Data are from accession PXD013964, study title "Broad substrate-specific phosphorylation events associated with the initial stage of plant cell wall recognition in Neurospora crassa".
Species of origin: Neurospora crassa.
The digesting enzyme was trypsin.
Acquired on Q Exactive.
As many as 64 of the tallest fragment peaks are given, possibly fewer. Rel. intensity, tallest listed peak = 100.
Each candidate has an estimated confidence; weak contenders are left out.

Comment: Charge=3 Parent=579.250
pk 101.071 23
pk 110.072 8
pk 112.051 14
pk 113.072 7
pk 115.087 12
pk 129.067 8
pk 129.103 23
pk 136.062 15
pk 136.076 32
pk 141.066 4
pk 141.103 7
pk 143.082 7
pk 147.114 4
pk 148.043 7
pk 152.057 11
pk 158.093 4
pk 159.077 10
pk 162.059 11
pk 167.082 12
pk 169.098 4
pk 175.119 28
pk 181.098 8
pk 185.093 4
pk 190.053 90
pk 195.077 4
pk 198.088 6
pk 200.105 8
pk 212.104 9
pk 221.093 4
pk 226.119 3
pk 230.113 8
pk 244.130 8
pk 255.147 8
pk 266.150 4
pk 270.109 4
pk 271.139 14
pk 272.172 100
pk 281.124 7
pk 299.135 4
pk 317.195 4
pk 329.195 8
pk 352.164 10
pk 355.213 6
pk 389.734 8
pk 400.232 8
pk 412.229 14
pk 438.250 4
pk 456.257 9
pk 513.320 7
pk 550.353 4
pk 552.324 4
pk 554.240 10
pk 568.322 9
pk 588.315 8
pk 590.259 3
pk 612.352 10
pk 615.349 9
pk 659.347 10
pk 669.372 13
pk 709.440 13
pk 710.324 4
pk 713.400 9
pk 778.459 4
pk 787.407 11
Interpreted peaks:
m/z 175.119: y1+
m/z 272.172: y2+
m/z 710.324: y6+
m/z 190.053: b1+
m/z 158.093: y1-NH3+
m/z 255.147: y2-NH3+
m/z 355.213: y3-H3PO4+
m/z 456.257: y4-H3PO4+
m/z 612.352: y6-H3PO4+
m/z 713.400: y7-H3PO4+
m/z 162.059: a1+
m/z 129.067: int. GA
m/z 141.066: int. GT-H2O
m/z 159.077: int. GT
m/z 200.105: int. AQ
m/z 212.104: int. QT-H2O
m/z 221.093: int. YG
m/z 230.113: int. QT
m/z 101.071: imm(Q)
m/z 136.076: imm(Y)
Plausible peptides:
1. [Acetyl]-M[Oxidation]YGTGTGAQTGVTT[Phospho]PR, 85%
Calculated mass: 1734.7284 Da
Matched intensity: 52%
Bond coverage: 4 of 15
Protein: Fatty acid synthase subunit beta (cel-2, V5IMJ4)
Species: Neurospora crassa
Precursor neutral mass: 1734.728 Da
Residues whose order the peaks leave open: Y2-T10, G11-T14